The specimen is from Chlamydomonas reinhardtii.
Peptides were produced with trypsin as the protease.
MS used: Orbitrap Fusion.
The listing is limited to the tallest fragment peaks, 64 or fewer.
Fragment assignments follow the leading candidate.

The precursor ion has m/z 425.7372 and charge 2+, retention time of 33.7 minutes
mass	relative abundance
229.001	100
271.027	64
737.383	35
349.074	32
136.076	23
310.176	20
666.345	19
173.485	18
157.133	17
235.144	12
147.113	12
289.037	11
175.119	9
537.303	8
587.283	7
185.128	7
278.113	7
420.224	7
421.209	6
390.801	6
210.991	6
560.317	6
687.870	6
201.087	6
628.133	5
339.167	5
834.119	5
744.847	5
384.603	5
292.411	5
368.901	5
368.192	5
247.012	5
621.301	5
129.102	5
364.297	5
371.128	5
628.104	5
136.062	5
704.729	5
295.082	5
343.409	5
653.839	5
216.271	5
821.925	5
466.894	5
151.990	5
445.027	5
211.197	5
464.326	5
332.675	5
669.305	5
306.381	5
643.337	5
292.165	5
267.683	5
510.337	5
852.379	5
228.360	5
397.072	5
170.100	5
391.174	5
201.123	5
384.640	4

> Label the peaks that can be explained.
147.113 -> y1+, 310.176 -> y2+, 537.303 -> y4+, 666.345 -> y5+, 737.383 -> y6+, 185.128 -> b2+, 129.102 -> y1-H2O+, 292.165 -> y2-H2O+, 420.224 -> y3-H2O+, 421.209 -> y3-NH3+, 157.133 -> a2+, 136.076 -> imm(Y)

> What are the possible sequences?
1. IAEVQYK (confidence 0.98)